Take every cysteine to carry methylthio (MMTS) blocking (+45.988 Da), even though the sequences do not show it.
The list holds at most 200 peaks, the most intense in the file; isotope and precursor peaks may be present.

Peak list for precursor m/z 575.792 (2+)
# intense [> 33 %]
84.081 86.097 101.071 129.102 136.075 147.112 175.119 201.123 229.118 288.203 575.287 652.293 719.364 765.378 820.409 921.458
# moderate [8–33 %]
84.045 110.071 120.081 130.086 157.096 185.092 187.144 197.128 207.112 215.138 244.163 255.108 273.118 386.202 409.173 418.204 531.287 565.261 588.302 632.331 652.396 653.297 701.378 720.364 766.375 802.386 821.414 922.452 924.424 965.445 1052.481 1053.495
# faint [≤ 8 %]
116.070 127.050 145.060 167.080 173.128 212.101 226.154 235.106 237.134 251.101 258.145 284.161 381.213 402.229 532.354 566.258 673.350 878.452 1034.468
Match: GSQILSGVM[+15.9949]DK
Est. probability: 0.99
Close rivals: none
Calculated monoisotopic mass: 1149.5700 Da
Intensity explained: 39%
Bond coverage: 7 of 10
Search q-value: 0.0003
Protein: DNA-directed RNA polymerase III subunit RPC1 (RPO31, P04051)
Protein positions: 656-666
Ions assigned:
- immonium Q-NH3, 84.045
- immonium K-NH3, 84.081
- immonium L/I, 86.097
- immonium Q, 101.071
- b2-H2O, 127.050
- y1-H2O, 129.102
- y1-NH3, 130.086
- b2, 145.060
- y1, 147.112
- b3-H2O, 255.108
- int(LSG), 258.145
- b3, 273.118
- b4, 386.202
- y3, 409.173
- y5, 565.261
- y6, 652.293
- y6 iso1, 653.297
- y7-CH4SO, 701.378
- y7, 765.378
- y7 iso1, 766.375
- y8, 878.452

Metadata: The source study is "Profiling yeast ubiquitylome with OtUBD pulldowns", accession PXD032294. The origin of the sample is Saccharomyces cerevisiae. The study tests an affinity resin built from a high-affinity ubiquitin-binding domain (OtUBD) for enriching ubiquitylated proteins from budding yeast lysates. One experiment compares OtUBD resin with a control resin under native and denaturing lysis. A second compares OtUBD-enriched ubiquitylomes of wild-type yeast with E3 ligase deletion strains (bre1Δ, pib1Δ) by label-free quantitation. Sample details: material: whole cell lysate, affinity pulldown eluate; medium: YPD; time: mid-exponential phase. Proteolysis: trypsin. Measurements were performed with Q Exactive as the instrument.